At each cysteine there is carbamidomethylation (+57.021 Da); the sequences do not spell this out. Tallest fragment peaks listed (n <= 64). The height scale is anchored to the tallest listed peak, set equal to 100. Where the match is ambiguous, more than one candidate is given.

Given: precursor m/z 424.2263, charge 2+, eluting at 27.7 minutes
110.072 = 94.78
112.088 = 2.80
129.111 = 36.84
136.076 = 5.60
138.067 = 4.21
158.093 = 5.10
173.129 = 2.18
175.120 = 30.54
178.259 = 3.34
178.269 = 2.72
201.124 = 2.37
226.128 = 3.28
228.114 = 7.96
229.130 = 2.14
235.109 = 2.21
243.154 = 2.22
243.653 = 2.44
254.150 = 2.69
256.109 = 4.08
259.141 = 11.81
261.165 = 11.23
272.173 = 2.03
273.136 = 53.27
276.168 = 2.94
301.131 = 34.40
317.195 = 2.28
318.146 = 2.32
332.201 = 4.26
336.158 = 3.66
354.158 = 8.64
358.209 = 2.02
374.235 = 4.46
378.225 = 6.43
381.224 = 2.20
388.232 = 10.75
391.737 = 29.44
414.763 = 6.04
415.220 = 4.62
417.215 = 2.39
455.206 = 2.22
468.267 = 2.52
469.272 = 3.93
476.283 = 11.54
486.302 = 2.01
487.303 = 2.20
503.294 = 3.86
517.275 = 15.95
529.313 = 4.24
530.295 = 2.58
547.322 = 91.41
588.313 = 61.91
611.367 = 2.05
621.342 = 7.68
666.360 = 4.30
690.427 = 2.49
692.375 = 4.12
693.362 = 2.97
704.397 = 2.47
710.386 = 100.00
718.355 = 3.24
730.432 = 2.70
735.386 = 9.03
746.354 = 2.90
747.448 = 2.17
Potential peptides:
1. HYATVTR | secure
Modifications: none
Chemical formula: C37H58N12O11
Theoretical neutral mass: 846.4348 Da
Share of listed intensity explained: 63%
Cleavages seen: 5 of 6
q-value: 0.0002
From protein: ferredoxin--NADP(+) reductase (fpr, Q2K8H4)
Species: Rhizobium etli
Neutral mass: 846.438 Da
Residues whose order the peaks leave open: T4-V5
Matched peaks:
ion	m/z
imm(H)	110.072
imm(R-NH3)	112.088
imm(Y)	136.076
y(1)-NH3	158.093
internal TV-CO	173.129
y(1)	175.120
internal TV	201.124
internal YA	235.109
y(2)-NH3	259.141
a(2)	273.136
y(2)	276.168
b(2)	301.131
internal YAT-H2O	318.146
internal YAT	336.158
b(3)-H2O	354.158
y(3)-NH3	358.209
p-H2O++	415.220
b(4)-H2O	455.206
y(4)	476.283
y(5)-H2O	529.313
y(5)-NH3	530.295
y(5)	547.322
y(6)-H2O	692.375
y(6)-NH3	693.362
y(6)	710.386

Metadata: The analysed material came from Rhizobium etli CFN 42. Sample details: strain: CFN42; material: bacteroids from root nodules; setting: symbiosis with Phaseolus vulgaris; time: 18 days post-inoculation. The protein sample was treated with trypsin for digestion. Instrument: LTQ, HCD.